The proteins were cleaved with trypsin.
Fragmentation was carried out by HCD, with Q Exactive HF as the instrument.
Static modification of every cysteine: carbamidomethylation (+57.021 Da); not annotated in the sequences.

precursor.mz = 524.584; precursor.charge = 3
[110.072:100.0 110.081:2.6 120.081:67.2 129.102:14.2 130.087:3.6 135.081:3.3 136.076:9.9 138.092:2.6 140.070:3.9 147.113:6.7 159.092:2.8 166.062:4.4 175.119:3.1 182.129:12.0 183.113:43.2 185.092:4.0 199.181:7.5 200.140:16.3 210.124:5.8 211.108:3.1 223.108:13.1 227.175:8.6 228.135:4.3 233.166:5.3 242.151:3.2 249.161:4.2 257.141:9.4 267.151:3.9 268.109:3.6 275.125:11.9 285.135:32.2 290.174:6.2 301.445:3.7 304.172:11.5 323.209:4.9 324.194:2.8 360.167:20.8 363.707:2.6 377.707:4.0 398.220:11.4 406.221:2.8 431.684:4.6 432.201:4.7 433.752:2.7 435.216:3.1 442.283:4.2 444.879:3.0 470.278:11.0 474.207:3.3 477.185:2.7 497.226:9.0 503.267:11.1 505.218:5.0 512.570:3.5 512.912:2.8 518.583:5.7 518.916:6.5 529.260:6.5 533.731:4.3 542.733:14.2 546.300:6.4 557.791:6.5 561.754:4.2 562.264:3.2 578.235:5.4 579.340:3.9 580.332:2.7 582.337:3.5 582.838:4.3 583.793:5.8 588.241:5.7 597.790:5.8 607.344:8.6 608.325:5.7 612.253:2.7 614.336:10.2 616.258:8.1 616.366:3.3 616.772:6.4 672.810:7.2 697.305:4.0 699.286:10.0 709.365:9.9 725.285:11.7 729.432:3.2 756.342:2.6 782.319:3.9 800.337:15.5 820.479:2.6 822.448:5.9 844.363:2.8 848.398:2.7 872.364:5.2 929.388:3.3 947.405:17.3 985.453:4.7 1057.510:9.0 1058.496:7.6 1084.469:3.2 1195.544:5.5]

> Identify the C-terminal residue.
G, that is, glycine.

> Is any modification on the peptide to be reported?
Negative.

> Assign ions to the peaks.
223.108 = y2 | 360.167 = y3 | 497.226 = y4 | 612.253 = y5 | 699.286 = y6 | 800.337 = y7 | 947.405 = y8 | 474.207 = y8^2 | 1084.469 = y9 | 542.733 = y9^2 | 672.810 = y11^2 | 228.135 = b2 | 782.319 = y7-H2O | 929.388 = y8-H2O | 533.731 = y9-H2O^2 | 210.124 = b2-H2O | 211.108 = b2-NH3 | 323.209 = b3-H2O | 324.194 = b3-NH3 | 470.278 = b4-H2O | 608.325 = b5-NH3 | 304.172 = b5-H2O^2 | 377.707 = b6-H2O^2 | 1057.510 = b9-H2O | 1058.496 = b9-NH3 | 529.260 = b9-H2O^2 | 1195.544 = b10-NH3 | 597.790 = b10-H2O^2 | 200.140 = a2 | 518.583 = parent-H2O^3 | 518.916 = parent-NH3^3 | 257.141 = internal FH-CO | 275.125 = internal HH | 285.135 = internal FH | 398.220 = internal LFH | 432.201 = internal FHF | 477.185 = internal SDHH | 110.072 = imm. H | 120.081 = imm. F

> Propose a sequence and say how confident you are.
QVLFHFTSDHHFG
ID confidence: 0.99

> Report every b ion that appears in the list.
b2.